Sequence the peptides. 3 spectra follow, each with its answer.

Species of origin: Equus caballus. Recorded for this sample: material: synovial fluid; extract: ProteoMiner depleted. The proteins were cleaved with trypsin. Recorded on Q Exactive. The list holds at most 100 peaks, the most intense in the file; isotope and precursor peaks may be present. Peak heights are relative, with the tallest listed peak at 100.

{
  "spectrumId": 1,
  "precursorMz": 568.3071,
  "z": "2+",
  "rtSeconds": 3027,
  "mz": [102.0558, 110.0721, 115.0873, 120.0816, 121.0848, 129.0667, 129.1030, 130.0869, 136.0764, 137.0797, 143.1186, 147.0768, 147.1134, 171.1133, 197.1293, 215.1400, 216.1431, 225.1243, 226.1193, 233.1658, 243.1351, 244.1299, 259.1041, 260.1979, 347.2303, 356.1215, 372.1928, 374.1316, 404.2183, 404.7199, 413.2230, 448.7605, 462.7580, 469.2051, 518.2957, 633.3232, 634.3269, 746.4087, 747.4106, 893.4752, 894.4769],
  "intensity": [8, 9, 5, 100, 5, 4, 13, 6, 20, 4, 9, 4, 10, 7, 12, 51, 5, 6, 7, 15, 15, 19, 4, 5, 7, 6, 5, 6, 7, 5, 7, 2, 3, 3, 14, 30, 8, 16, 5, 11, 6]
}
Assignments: 147.1134 (y1 +K), 260.1979 (y2 +I), 347.2303 (y3 +S), 518.2957 (y5 +GN), 633.3232 (y6 +D), 746.4087 (y7 +L), 893.4752 (y8 +F), 243.1351 (b2 +EL), 129.1030 (y1-H2O), 130.0869 (y1-NH3), 225.1243 (b2-H2O), 372.1928 (b3-H2O), 102.0558 (a1), 215.1400 (a2), 259.1041 (int. GNS), 374.1316 (int. DGNS), 120.0816 (imm. F), 121.0848 (imm. F isotope), 216.1431 (a2 isotope), 634.3269 (y6 isotope), 747.4106 (y7 isotope), 894.4769 (y8 isotope)
Possible identities: {"ELFLDGNSIK": "99%"}

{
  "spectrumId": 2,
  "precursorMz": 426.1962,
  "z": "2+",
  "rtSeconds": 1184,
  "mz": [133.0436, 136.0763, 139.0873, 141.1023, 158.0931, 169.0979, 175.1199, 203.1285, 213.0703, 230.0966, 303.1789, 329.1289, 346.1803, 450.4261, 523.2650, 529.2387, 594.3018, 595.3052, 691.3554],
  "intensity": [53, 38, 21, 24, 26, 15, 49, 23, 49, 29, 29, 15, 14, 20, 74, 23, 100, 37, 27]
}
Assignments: 175.1199 (y1 +R), 303.1789 (y3 +AG), 523.2650 (y5 +GY), 594.3018 (y6 +A), 691.3554 (y7 +P), 346.1803 (y7^2+), 329.1289 (b3 +C[Carbamidomethyl]PA), 158.0931 (y1-NH3), 133.0436 (a1), 230.0966 (a2), 141.1023 (int. PA-CO), 169.0979 (int. PA), 136.0763 (imm. Y), 595.3052 (y6 isotope)
Possible identities: {"C[Carbamidomethyl]PAGYAGR": "99%"}

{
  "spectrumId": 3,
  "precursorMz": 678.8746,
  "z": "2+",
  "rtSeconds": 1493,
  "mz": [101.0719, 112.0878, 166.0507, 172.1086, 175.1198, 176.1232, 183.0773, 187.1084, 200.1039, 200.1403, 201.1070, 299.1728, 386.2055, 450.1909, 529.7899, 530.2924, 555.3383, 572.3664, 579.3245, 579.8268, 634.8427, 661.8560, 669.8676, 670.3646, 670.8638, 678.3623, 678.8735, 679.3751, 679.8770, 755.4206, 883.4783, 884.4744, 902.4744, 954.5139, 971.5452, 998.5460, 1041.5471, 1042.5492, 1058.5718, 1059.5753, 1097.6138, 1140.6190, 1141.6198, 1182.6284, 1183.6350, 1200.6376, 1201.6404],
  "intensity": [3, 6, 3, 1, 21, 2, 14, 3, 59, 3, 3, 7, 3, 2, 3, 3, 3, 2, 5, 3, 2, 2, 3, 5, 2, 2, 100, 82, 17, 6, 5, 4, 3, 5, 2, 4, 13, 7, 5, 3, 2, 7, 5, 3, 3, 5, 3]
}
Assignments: 175.1198 (y1 +R), 572.3664 (y4 +QLR), 971.5452 (y8), 1058.5718 (y9 +S), 529.7899 (y9^2+), 579.3245 (y10^2+ +V), 200.1039 (b2 +AQ), 299.1728 (b3 +V), 386.2055 (b4 +S), 1182.6284 (b11), 555.3383 (y4-NH3), 755.4206 (y6-NH3), 883.4783 (y7-NH3), 954.5139 (y8-NH3), 1041.5471 (y9-NH3), 1140.6190 (y10-NH3), 634.8427 (y11-NH3^2+), 183.0773 (b2-NH3), 172.1086 (a2), 669.8676 (precursor-H2O^2+), 670.3646 (precursor-NH3^2+), 678.8735 (precursor^2+), 187.1084 (int. VS), 101.0719 (imm. Q), 112.0878 (imm. R-NH3), 176.1232 (y1 isotope), 201.1070 (b2 isotope), 530.2924 (y9^2+ isotope), 579.8268 (y10^2+ isotope), 670.8638 (precursor-NH3^2+ isotope), 679.3751 (precursor^2+ isotope), 679.8770 (precursor^2+ 2nd isotope), 884.4744 (y7-NH3 isotope), 1042.5492 (y9-NH3 isotope), 1059.5753 (y9 isotope), 1141.6198 (y10-NH3 isotope), 1183.6350 (b11 isotope)
Possible identities: {"AQVSAQAEQLRR": "90%"}